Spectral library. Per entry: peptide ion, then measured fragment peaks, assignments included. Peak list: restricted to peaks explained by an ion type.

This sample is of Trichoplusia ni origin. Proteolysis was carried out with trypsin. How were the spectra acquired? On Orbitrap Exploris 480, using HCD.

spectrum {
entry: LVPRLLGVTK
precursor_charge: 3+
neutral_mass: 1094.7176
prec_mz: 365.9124
1) m/z: 129.102; Int: 0.41 y1-H2O
2) m/z: 130.086; Int: 0.30 y1-NH3
3) m/z: 147.113; Int: 0.40 y1
4) m/z: 183.113; Int: 0.02 int(VT-H2O)
5) m/z: 185.165; Int: 0.94 a2
6) m/z: 197.129; Int: 0.06 int(VP)
7) m/z: 201.123; Int: 0.18 int(VT)
8) m/z: 213.160; Int: 0.16 b2
9) m/z: 230.149; Int: 0.11 y2-H2O
10) m/z: 231.134; Int: 0.02 y2-NH3
11) m/z: 248.160; Int: 0.30 y2
12) m/z: 254.160; Int: 0.06 int(PR)
13) m/z: 258.144; Int: 0.04 int(GVT)
14) m/z: 347.230; Int: 0.02 y3
15) m/z: 360.234; Int: 0.02 precursor-NH3 3+
16) m/z: 393.764; Int: 0.04 y7 2+
17) m/z: 404.251; Int: 0.07 y4
18) m/z: 433.286; Int: 0.05 y8-H2O 2+
19) m/z: 433.777; Int: 0.07 y8-NH3 2+
20) m/z: 442.289; Int: 1.00 y8 2+
21) m/z: 480.330; Int: 0.06 int(PRLL)
22) m/z: 491.825; Int: 0.05 y9 2+
23) m/z: 537.351; Int: 0.31 int(PRLLG)
24) m/z: 630.418; Int: 0.02 y6
25) m/z: 636.419; Int: 0.45 int(PRLLGV)
}
Probability correct: 0.99

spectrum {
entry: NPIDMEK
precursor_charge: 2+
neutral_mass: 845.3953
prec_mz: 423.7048
1) m/z: 129.102; Int: 0.61 y1-H2O
2) m/z: 130.086; Int: 0.48 y1-NH3
3) m/z: 147.113; Int: 1.00 y1
4) m/z: 184.108; Int: 0.09 a2
5) m/z: 195.076; Int: 0.05 b2-NH3
6) m/z: 212.103; Int: 0.04 b2
7) m/z: 258.145; Int: 0.40 y2-H2O
8) m/z: 276.155; Int: 0.35 y2
9) m/z: 308.161; Int: 0.09 b3-NH3
10) m/z: 326.171; Int: 0.10 int(PID)
11) m/z: 366.684; Int: 0.29 y6 2+
12) m/z: 407.197; Int: 0.14 y3
13) m/z: 522.222; Int: 0.38 y4
14) m/z: 635.305; Int: 0.21 y5
15) m/z: 732.358; Int: 0.15 y6
}
Probability correct: 0.99

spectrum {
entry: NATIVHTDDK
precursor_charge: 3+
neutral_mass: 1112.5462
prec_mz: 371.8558
1) m/z: 129.102; Int: 0.78 y1-H2O
2) m/z: 130.086; Int: 0.46 y1-NH3
3) m/z: 147.113; Int: 0.59 y1
4) m/z: 158.092; Int: 0.56 a2
5) m/z: 186.087; Int: 0.11 b2
6) m/z: 187.144; Int: 0.84 int(TI-CO)
7) m/z: 197.129; Int: 0.23 int(TI-H2O)
8) m/z: 215.139; Int: 0.26 int(TI)
9) m/z: 237.134; Int: 0.34 int(VH)
10) m/z: 239.114; Int: 0.11 int(HT)
11) m/z: 262.139; Int: 1.00 y2
12) m/z: 308.140; Int: 0.48 y5 2+
13) m/z: 348.670; Int: 0.16 y6-H2O 2+
14) m/z: 350.218; Int: 0.11 int(IVH)
15) m/z: 354.142; Int: 0.20 int(HTD)
16) m/z: 357.674; Int: 0.77 y6 2+
17) m/z: 377.166; Int: 0.14 y3
18) m/z: 414.218; Int: 0.16 y7 2+
19) m/z: 453.209; Int: 0.21 int(VHTD)
20) m/z: 464.737; Int: 0.12 y8 2+
21) m/z: 469.168; Int: 0.15 int(HTDD)
22) m/z: 478.213; Int: 0.60 y4
23) m/z: 597.264; Int: 0.26 y5-H2O
24) m/z: 615.272; Int: 0.63 y5
25) m/z: 696.328; Int: 0.14 y6-H2O
26) m/z: 714.341; Int: 0.41 y6
27) m/z: 827.424; Int: 0.12 y7
}
Probability correct: 0.99

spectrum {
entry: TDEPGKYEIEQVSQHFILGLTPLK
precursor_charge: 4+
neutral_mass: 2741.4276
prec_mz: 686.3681
1) m/z: 120.081; Int: 0.16 Imm-F
2) m/z: 129.102; Int: 0.58 y1-H2O
3) m/z: 130.086; Int: 0.15 y1-NH3
4) m/z: 136.076; Int: 0.08 Imm-Y
5) m/z: 147.113; Int: 0.28 y1
6) m/z: 183.149; Int: 0.10 int(PL-CO)
7) m/z: 186.123; Int: 0.14 int(GK)
8) m/z: 189.087; Int: 0.45 a2
9) m/z: 211.144; Int: 0.10 int(PL)
10) m/z: 217.082; Int: 1.00 b2
11) m/z: 228.134; Int: 0.11 int(QV)
12) m/z: 245.077; Int: 0.13 int(DE)
13) m/z: 283.176; Int: 0.26 int(PGK)
14) m/z: 346.124; Int: 0.23 b3
15) m/z: 357.249; Int: 0.59 y3
16) m/z: 446.240; Int: 0.08 int(PGKY)
17) m/z: 458.296; Int: 0.14 y4
18) m/z: 569.852; Int: 0.13 y10 2+
19) m/z: 575.282; Int: 0.17 int(PGKYE)
20) m/z: 628.404; Int: 0.28 y6
21) m/z: 677.400; Int: 0.13 y12 2+
22) m/z: 677.900; Int: 0.13 y12 2+ iso1
23) m/z: 688.367; Int: 0.09 int(PGKYEI)
24) m/z: 726.932; Int: 0.21 y13 2+
25) m/z: 741.486; Int: 0.25 y7
26) m/z: 782.453; Int: 0.21 y14-NH3 2+
27) m/z: 790.964; Int: 0.09 y14 2+
28) m/z: 799.779; Int: 0.33 y21 3+
29) m/z: 854.569; Int: 0.25 y8
30) m/z: 855.481; Int: 0.14 y15 2+
31) m/z: 912.027; Int: 0.09 y16 2+
32) m/z: 920.400; Int: 0.17 b8
33) m/z: 1001.638; Int: 0.24 y9
34) m/z: 1058.081; Int: 0.13 y18 2+
35) m/z: 1138.694; Int: 0.17 y10
36) m/z: 1150.632; Int: 0.10 y20 2+
37) m/z: 1353.792; Int: 0.13 y12
}
Probability correct: 0.90

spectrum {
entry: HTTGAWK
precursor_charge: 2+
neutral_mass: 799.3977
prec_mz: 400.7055
1) m/z: 129.102; Int: 0.65 y1-H2O
2) m/z: 130.086; Int: 0.59 y1-NH3
3) m/z: 147.113; Int: 0.68 y1
4) m/z: 159.092; Int: 1.00 Imm-W
5) m/z: 211.119; Int: 0.08 a2
6) m/z: 239.114; Int: 0.36 b2
7) m/z: 316.166; Int: 0.09 y2-NH3
8) m/z: 331.161; Int: 0.13 int(TTGA)
9) m/z: 333.192; Int: 0.26 y2
10) m/z: 391.701; Int: 0.31 precursor-H2O 2+
11) m/z: 397.183; Int: 0.07 b4
12) m/z: 404.228; Int: 0.05 y3
13) m/z: 440.226; Int: 0.12 a5
14) m/z: 450.208; Int: 0.28 b5-H2O
15) m/z: 461.250; Int: 0.10 y4
16) m/z: 468.220; Int: 0.45 b5
17) m/z: 562.297; Int: 0.21 y5
18) m/z: 626.305; Int: 0.09 a6
19) m/z: 636.292; Int: 0.12 b6-H2O
20) m/z: 654.301; Int: 0.07 b6
21) m/z: 663.348; Int: 0.28 y6
}
Probability correct: 0.99

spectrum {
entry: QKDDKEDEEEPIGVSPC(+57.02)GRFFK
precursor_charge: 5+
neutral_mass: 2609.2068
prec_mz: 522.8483
1) m/z: 120.080; Int: 0.12 b2-H2O 2+
2) m/z: 129.102; Int: 0.81 y1-H2O
3) m/z: 130.086; Int: 0.20 y1-NH3
4) m/z: 147.113; Int: 0.37 y1
5) m/z: 157.097; Int: 0.46 int(GV)
6) m/z: 187.107; Int: 0.13 int(VS)
7) m/z: 239.149; Int: 0.09 b2-H2O
8) m/z: 240.134; Int: 0.15 b2-NH3
9) m/z: 241.081; Int: 0.08 int(EE-H2O)
10) m/z: 244.129; Int: 0.10 int(KD)
11) m/z: 259.092; Int: 0.10 int(EE)
12) m/z: 294.181; Int: 0.08 y2
13) m/z: 455.576; Int: 0.14 y12 3+
14) m/z: 456.231; Int: 0.94 y7 2+
15) m/z: 486.202; Int: 0.09 b8-NH3 2+
16) m/z: 499.747; Int: 1.00 y8 2+
17) m/z: 550.230; Int: 0.25 b9-H2O 2+
18) m/z: 559.235; Int: 0.13 b9 2+
19) m/z: 577.792; Int: 0.96 y10 2+
20) m/z: 614.752; Int: 0.40 b10-H2O 2+
21) m/z: 615.309; Int: 0.10 b5
22) m/z: 623.757; Int: 0.41 b10 2+
23) m/z: 634.333; Int: 0.14 y11 2+
24) m/z: 654.371; Int: 0.19 y5
25) m/z: 663.776; Int: 0.30 b11-NH3 2+
26) m/z: 672.284; Int: 0.13 b11 2+
27) m/z: 748.825; Int: 0.11 b13-NH3 2+
28) m/z: 814.404; Int: 0.28 y6
29) m/z: 911.454; Int: 0.39 y7
30) m/z: 998.489; Int: 0.24 y8
}
Probability correct: 0.99